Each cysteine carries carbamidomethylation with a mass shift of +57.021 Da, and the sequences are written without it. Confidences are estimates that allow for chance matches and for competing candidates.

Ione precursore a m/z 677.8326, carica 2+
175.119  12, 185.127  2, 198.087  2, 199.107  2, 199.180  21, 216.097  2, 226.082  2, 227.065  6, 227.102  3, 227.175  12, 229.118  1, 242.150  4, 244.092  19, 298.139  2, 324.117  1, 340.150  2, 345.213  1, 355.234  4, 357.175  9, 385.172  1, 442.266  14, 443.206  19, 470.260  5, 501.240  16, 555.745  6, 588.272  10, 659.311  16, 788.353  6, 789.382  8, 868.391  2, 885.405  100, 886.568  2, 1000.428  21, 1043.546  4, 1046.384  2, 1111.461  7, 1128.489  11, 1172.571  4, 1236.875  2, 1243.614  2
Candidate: ILQDPEASPNDR
Confidence in the match: 99%
Modifications: none; Molecular formula: C56H91N17O22; Backbone bonds with an ion: 8 of 11; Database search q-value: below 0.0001; Observed mass: 1353.651 Da
Identified fragments: 175.119 = y1 +R; 501.240 = y4 +PND; 588.272 = y5 +S; 659.311 = y6 +A; 788.353 = y7 +E; 885.405 = y8 +P; 443.206 = y8²⁺; 1000.428 = y9 +D; 1128.489 = y10 +Q; 227.175 = b2 +IL; 355.234 = b3 +Q; 470.260 = b4 +D; 1111.461 = y10-NH3; 555.745 = y10-H2O²⁺; 199.180 = a2; 442.266 = a4; 199.107 = PE-CO internal; 216.097 = QD-CO internal; 227.102 = PE internal; 242.150 = LQ internal; 244.092 = QD internal; 298.139 = PEA internal; 357.175 = LQD internal; 385.172 = PEAS internal

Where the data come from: Conditions of this sample: organism: Bdellovibrio bacteriovorus; material: cells; extract: whole cell extract; method: Q Exactive, HCD, 120 min gradient. Digestion: trypsin. How were the ions fragmented? By HCD.